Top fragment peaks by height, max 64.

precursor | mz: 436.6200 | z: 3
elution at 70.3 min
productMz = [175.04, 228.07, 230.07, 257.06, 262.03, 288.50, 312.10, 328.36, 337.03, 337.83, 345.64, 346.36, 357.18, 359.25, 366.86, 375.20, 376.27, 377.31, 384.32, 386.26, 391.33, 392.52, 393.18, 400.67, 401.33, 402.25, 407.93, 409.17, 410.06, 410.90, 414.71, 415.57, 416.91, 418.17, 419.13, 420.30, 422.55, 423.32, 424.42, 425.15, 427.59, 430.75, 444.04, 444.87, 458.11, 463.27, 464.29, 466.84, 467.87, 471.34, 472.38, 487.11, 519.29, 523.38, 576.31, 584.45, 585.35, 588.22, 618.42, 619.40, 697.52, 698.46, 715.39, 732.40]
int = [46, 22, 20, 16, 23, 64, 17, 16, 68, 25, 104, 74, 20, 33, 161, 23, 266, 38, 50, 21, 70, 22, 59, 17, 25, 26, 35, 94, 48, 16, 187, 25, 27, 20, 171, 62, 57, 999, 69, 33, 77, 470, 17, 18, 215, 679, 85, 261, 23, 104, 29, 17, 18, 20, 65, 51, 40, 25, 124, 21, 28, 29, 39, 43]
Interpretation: K(+229.16)LFNLSK(+229.16) [75%]; alternatively (+229.16)-KLFNLSK(+229.16) [5%]; alternatively none of these [20%]
Fragment ions, taking the likeliest candidate: 376.27 is y1; 463.27 is y2; 576.31 is y3; 345.64 is y4++; 419.13 is y5++; 471.34 is b2; 618.42 is b3; 732.40 is b4; 366.86 is b4++; 423.32 is b5++; 359.25 is y1-NH3; 414.71 is b5-NH3++ or b5-H2O++; 458.11 is b6-H2O++ or b6-NH3++; 466.84 is b6++ or y6-H2O++; 430.75 is precursor-H2O+++; 377.31 is y1 isotope; 464.29 is y2 isotope; 472.38 is b2 isotope; 619.40 is b3 isotope

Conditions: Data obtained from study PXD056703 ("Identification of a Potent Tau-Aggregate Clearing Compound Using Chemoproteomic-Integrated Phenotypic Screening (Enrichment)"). The sample was sourced from Homo sapiens. Proteolysis: trypsin. Measured on Orbitrap Fusion Lumos (CID). Low-resolution MS/MS; allow 0.5 m/z on fragment masses.